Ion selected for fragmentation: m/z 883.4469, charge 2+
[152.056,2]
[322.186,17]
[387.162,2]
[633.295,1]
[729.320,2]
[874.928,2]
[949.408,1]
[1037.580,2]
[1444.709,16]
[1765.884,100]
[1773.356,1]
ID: RDDNIDAGLFVLDFR 0.60; else something else 0.40
Ion assignments: 322.19 [y(2)]; 387.16 [b(3)]; 729.32 [b(6)]; 874.93 [prec-NH3 2+]; 1037.58 [y(9)]; 1444.71 [b(13)]; 1765.88 [prec]

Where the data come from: The sample was sourced from Caenorhabditis elegans. The sample: material: whole worm lysate, RNA bait pulldown; time: gravid adult; medium: NGM plates with E. coli HB101. Proteolysis: trypsin. The mass spectrometer used for acquisition was Q Exactive. The peak lists were processed by MaxQuant, which moves fragments of known charge to their 1+ m/z.